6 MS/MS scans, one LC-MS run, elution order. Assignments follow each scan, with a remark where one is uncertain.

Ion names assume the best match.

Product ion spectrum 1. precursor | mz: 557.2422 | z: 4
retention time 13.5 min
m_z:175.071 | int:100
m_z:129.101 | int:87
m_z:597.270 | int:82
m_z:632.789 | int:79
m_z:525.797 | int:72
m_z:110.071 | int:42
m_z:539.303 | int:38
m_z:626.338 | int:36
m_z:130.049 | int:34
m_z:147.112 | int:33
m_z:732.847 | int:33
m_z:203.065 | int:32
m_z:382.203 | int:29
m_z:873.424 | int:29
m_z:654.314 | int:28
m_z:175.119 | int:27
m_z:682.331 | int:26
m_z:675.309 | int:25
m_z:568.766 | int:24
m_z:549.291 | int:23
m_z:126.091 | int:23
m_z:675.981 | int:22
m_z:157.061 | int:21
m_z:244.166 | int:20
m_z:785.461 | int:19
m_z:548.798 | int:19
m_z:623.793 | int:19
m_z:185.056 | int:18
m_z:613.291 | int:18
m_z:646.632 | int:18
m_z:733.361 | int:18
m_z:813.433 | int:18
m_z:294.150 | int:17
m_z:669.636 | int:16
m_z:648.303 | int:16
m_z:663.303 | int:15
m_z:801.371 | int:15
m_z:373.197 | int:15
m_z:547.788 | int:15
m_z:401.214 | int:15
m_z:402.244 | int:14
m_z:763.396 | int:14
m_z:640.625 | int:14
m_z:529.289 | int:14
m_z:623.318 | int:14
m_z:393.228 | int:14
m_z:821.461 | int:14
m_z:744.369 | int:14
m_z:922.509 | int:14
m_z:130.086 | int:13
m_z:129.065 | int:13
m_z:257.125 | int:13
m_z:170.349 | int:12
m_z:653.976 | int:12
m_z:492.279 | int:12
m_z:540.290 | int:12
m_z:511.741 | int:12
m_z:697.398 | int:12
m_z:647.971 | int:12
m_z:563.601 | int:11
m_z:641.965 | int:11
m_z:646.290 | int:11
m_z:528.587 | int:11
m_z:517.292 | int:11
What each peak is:
* 110.071 = immonium H
* 129.065 = internal AG
* 175.071 = a2
* 175.119 = y1
* 185.056 = b2-H2O
* 203.065 = b2
* 373.197 = y6-H2O++
* 382.203 = y6++
* 402.244 = y3
* 511.741 = y9++
* 539.303 = y4
* 563.601 = y17+++
* 568.766 = y11++
* 597.270 = y12++
* 623.793 = y13-H2O++
* 626.338 = y5
* 632.789 = y13++
* 646.290 = y19+++
* 675.309 = y20+++
* 682.331 = y14++
* 732.847 = y15++
* 763.396 = y6
* 801.371 = y16++
Potential peptides:
- DSSTM[Oxidation]SHTVAGGGSGDHSHQVR - 0.99
Modified residues: oxidation on M5
Calculated monoisotopic mass: 2224.9516 Da
Measured neutral mass: 2224.940 Da

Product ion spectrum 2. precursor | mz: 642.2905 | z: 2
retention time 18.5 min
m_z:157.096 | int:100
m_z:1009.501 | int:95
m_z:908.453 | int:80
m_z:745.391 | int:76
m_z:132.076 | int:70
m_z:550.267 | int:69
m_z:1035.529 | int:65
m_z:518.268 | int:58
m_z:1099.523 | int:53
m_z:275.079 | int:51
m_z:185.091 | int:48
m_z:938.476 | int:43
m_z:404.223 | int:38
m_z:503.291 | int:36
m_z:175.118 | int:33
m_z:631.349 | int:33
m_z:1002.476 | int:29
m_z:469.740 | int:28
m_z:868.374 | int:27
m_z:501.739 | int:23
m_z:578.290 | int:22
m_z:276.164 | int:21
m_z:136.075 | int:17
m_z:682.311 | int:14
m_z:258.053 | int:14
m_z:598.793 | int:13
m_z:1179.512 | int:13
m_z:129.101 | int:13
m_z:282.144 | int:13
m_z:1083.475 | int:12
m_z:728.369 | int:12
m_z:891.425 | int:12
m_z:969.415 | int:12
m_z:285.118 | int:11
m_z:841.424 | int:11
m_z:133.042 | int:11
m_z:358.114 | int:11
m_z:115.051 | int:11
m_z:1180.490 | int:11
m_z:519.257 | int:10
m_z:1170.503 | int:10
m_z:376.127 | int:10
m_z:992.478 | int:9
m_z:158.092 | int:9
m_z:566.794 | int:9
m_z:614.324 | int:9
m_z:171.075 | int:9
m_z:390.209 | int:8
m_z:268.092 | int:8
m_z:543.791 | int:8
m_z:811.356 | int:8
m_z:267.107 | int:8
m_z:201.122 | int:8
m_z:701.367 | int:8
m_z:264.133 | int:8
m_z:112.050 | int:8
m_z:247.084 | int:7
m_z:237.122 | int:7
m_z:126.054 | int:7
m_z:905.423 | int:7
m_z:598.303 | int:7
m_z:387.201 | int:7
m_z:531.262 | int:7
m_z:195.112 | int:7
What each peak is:
* 133.042 = immonium C(cam)
* 136.075 = immonium Y
* 158.092 = y1-NH3
* 175.118 = y1
* 247.084 = a2
* 258.053 = b2-NH3
* 275.079 = b2
* 276.164 = y2
* 358.114 = b3-H2O
* 376.127 = b3
* 387.201 = y3-NH3
* 404.223 = y3
* 503.291 = y4
* 614.324 = y5-NH3
* 631.349 = y5
* 728.369 = y6-NH3
* 745.391 = y6
* 891.425 = y7-NH3
* 908.453 = y7
* 992.478 = y8-NH3
* 1009.501 = y8
Potential peptides:
- NC[Carbamidomethyl]TYNQVQTR - 0.99
Modified residues: carbamidomethylation on C2
Calculated monoisotopic mass: 1282.5724 Da
Measured neutral mass: 1282.566 Da

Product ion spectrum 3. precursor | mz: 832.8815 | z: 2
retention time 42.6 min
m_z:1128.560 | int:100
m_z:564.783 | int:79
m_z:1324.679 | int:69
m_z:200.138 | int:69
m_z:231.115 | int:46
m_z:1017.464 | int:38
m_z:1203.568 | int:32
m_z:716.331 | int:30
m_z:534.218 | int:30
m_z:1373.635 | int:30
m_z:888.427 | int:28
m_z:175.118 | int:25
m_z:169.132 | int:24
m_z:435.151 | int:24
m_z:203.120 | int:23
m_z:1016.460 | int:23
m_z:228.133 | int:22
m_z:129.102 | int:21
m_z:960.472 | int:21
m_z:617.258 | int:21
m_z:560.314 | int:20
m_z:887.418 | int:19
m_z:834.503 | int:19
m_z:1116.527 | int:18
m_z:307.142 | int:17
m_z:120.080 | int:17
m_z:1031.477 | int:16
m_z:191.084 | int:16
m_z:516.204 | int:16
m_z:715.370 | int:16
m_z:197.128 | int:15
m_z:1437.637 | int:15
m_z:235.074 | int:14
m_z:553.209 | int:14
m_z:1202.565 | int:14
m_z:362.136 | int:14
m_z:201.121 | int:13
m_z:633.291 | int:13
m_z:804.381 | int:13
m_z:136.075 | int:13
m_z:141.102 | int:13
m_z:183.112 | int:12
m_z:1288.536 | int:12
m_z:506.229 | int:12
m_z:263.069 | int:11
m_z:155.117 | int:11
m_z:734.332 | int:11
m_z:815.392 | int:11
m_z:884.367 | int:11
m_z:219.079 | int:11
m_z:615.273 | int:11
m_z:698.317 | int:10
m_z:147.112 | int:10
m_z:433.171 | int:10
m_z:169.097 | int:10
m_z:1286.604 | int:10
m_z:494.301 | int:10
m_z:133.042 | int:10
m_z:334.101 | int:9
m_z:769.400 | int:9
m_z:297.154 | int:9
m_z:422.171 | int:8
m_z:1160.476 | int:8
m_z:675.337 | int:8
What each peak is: none made
Potential peptides: unidentified
Measured neutral mass: 1663.748 Da

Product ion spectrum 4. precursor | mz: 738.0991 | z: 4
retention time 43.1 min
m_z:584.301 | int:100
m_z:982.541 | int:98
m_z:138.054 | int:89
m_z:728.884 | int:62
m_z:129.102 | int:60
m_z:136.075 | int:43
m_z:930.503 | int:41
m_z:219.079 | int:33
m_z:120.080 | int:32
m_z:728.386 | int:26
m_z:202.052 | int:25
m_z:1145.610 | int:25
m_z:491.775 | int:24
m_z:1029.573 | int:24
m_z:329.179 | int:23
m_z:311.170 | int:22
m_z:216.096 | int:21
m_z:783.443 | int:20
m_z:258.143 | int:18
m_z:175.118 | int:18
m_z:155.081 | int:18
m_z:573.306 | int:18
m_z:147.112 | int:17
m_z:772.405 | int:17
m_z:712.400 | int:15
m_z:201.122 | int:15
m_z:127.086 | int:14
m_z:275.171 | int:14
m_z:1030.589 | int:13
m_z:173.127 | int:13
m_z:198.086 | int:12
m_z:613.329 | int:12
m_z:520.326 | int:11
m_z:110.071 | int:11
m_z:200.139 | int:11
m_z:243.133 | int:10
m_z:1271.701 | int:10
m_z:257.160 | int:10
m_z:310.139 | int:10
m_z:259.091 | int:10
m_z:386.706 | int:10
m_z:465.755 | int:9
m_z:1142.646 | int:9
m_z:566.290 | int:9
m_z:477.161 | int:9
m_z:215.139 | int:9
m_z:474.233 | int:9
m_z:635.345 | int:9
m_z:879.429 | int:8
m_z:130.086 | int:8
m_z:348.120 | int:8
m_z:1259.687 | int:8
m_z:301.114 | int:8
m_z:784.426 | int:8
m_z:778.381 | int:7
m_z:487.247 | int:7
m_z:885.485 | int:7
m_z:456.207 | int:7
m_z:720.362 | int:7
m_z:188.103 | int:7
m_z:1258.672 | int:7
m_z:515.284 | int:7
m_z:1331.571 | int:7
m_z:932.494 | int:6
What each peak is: none made
Potential peptides: unknown
Measured neutral mass: 2948.367 Da

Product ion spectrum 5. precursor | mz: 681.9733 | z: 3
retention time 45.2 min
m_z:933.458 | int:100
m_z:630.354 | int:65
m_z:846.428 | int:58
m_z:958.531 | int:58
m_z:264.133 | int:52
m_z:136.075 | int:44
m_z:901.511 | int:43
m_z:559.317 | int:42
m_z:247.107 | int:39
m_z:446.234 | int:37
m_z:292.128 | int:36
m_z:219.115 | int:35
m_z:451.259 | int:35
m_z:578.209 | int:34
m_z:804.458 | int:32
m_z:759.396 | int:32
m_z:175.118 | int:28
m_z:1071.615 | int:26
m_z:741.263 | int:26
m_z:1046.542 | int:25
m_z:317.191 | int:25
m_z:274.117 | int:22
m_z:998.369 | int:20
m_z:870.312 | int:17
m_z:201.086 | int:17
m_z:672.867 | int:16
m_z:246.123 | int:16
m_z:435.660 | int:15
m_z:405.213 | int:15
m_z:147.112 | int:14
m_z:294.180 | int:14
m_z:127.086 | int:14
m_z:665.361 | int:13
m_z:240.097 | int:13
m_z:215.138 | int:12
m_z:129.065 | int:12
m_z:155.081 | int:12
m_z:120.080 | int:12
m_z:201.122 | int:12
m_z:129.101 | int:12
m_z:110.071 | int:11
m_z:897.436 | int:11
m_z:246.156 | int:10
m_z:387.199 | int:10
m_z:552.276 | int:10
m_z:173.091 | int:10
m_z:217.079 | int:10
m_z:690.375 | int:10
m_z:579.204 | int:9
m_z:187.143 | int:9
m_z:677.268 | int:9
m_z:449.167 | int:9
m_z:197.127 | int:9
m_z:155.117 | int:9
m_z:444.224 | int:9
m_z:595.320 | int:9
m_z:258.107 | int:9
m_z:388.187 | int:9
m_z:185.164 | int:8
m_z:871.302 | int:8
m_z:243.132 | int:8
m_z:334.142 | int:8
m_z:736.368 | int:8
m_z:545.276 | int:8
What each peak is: none made
Potential peptides: none found
Measured neutral mass: 2042.898 Da
Seems to contain ions of: QYIGPPSAAAIFK [z=2] - y1 147.112, b2 292.128, y2 294.180, b3 405.213, y8 804.458, y9 901.511, y10 958.531, y11 1071.615

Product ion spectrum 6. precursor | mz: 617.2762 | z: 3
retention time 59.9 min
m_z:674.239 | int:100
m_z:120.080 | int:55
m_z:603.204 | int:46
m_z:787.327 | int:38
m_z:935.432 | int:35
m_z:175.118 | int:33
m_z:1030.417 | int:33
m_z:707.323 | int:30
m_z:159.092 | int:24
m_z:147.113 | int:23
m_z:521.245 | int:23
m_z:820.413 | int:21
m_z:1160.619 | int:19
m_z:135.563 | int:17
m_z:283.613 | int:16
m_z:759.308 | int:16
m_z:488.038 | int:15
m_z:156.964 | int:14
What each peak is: none made
Potential peptides: no confident match
Measured neutral mass: 1848.807 Da

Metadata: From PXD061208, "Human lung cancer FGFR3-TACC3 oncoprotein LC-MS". Sample organism: Homo sapiens. RIPA lysis, anti-FLAG M2 bead immunoprecipitation, FASP trypsin digestion; nanoLC (C18, 60 min gradient) on Orbitrap Exploris 480 with FAIMS (-40/-60 V), DDA HCD, label-free. Sample details: strain: A549; material: cell lysate immunoprecipitate; genotype: FGFR3 overexpression; extract: anti-FLAG immunoprecipitation. Digested with trypsin. Fragmentation: HCD; instrument: Orbitrap Exploris 480.